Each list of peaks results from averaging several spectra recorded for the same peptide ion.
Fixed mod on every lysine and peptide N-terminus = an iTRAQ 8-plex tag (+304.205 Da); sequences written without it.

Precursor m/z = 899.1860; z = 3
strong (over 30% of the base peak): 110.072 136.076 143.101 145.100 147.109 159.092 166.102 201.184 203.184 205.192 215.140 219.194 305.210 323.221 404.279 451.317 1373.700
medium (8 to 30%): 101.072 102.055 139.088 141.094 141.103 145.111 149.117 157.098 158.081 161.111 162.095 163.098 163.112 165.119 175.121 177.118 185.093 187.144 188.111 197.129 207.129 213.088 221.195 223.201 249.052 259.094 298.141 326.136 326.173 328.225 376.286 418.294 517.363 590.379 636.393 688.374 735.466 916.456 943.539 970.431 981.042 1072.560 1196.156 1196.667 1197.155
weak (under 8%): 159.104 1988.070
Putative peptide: VSVFGYDLEKDVVNAK
Confidence: 90%
Other candidates: none
Calculated mass: 2694.5360 Da
Share of listed intensity explained: 17%
Cleavages seen: 6 of 15
Protein: Uncharacterized ABC transporter ATP-binding protein YadG (yadG, P36879)
Taxon: Escherichia coli
Fragment ions: 451.317 (y1) | 636.393 (y3) | 735.466 (y4) | 404.279 (b1) | 590.379 (b3) | 1072.560 (b7) | 981.042 (b12(2+)) | 376.286 (a1) | 102.055 (imm E) | 136.076 (imm Y) | 305.210 (cleaved tag)

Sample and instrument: The sample was obtained from Escherichia coli. Fragmentation used: HCD.